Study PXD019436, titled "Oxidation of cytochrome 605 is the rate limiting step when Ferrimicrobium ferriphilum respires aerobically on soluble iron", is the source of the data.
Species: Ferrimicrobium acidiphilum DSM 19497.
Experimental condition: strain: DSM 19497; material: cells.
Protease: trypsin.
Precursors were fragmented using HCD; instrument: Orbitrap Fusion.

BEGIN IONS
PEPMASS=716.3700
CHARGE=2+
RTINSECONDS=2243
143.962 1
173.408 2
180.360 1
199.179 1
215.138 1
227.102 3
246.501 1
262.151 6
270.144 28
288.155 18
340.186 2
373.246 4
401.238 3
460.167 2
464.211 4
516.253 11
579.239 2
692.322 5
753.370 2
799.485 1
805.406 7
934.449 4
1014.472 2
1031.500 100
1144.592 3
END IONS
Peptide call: SSLIPELLDSDSR [99%]
PTMs: none
Chemical formula: C60H102N16O24
Mass error: +0.1 ppm
Bonds covered: 8 of 12
Source protein: Major facilitator superfamily protein (FEAC_14990, A0A0D8FWU4)
Position in protein: 143-155
Taxon: Ferrimicrobium acidiphilum
Stretches of unproven order: S1-L3, S10-D11, S12-R13
Fragment matches: 262.151 -> y2, 464.211 -> y4, 579.239 -> y5, 692.322 -> y6, 805.406 -> y7, 934.449 -> y8, 1031.500 -> y9, 516.253 -> y9²⁺, 1144.592 -> y10, 288.155 -> b3, 401.238 -> b4, 1014.472 -> y9-NH3, 270.144 -> b3-H2O, 373.246 -> a4, 227.102 -> PE internal, 340.186 -> IPE internal